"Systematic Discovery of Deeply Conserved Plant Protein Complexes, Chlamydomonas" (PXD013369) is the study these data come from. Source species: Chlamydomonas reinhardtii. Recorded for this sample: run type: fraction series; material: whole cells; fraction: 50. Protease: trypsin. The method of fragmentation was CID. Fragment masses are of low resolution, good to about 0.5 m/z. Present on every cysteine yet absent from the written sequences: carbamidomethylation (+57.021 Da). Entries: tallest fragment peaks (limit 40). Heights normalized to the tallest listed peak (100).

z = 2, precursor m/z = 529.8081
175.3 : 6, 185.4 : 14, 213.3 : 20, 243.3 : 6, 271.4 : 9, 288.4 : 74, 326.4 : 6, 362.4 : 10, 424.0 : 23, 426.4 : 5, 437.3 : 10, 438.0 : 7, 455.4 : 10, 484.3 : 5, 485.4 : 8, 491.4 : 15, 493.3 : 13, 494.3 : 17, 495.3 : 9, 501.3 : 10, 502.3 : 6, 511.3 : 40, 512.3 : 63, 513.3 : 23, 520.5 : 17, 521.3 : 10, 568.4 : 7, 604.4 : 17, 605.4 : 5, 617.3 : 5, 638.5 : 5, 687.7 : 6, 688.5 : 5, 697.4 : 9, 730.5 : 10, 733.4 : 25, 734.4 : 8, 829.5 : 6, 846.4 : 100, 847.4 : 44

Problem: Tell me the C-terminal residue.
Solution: Lysine, i.e. K.

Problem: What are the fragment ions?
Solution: 362.4 is y3+ +SQK, 491.4 is y4+ +E, 604.4 is y5+ +L, 733.4 is y6+ +E, 846.4 is y7+ +L, 424.0 is y7++, 213.3 is b2+ +LV, 326.4 is b3+ +L, 455.4 is b4+ +E, 568.4 is b5+ +L, 697.4 is b6+ +E, 829.5 is y7-NH3+, 437.3 is b4-H2O+, 185.4 is a2+, 605.4 is y5+ 13C, 734.4 is y6+ 13C, 847.4 is y7+ 13C

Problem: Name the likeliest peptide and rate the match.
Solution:
- LVLELESQK 0.99

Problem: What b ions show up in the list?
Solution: b2, b3, b4, b5 and b6.

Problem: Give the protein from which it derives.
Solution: Flagellar associated protein (CHLRE_16g668150v5, A0A2K3CUF3), residues 135 to 143.

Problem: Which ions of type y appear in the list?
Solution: y3, y4, y5, y6 and y7.